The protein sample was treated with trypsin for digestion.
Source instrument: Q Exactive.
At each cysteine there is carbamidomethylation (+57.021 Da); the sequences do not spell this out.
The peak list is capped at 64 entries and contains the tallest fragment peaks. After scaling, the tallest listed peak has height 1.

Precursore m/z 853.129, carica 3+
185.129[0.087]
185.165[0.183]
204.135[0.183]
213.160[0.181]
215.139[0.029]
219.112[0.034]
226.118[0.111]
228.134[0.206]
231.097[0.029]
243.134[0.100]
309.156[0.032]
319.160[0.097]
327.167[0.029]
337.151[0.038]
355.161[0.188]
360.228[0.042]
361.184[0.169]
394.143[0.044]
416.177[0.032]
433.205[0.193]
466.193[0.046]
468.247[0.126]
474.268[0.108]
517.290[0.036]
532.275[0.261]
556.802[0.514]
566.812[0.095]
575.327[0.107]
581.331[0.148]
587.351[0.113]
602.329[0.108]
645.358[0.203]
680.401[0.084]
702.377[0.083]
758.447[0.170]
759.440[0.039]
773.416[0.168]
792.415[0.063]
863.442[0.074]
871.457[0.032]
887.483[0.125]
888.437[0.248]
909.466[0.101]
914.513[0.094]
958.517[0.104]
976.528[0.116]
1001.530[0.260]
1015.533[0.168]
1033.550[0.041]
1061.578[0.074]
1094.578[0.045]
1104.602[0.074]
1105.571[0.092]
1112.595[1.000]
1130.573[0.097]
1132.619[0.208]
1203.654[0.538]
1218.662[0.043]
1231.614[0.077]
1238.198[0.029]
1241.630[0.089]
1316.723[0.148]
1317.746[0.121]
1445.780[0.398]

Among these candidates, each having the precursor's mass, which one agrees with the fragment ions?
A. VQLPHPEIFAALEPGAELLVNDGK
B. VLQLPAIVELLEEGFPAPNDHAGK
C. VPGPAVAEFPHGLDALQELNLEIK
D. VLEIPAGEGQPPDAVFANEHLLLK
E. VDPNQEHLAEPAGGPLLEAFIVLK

A.

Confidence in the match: firm
Ions assigned: 185.129 int. AL, 204.135 y2, 215.139 int. EI-28, 219.112 int. FA, 226.118 int. PGA, 228.134 b2, 243.134 int. EI, 319.160 y3, 355.161 int. EPGA, 416.177 y4-17, 433.205 y4, 468.247 int. PGAEL, 532.275 y5, 556.802 y11^2+, 566.812 b10^2+, 575.327 b5, 581.331 int. PGAELL, 602.329 b11^2+, 645.358 y6, 758.447 y7, 887.483 y8, 914.513 b8, 958.517 y9, 1015.533 y10, 1061.578 b9, 1094.578 y11-18, 1112.595 y11, 1132.619 b10, 1203.654 b11, 1241.630 y12, 1316.723 b12, 1445.780 b13
Probable second peptide in the scan: LVFMDSETFEQTELDADLLGER, charge 3, m/z 853.40; its peaks: 213.160 b2, 360.228 b3, 361.184 y3, 474.268 y4, 587.351 y5, 702.377 y6, 773.416 y7, 888.437 y8, 1001.530 y9, 1130.573 y10, 1231.614 y11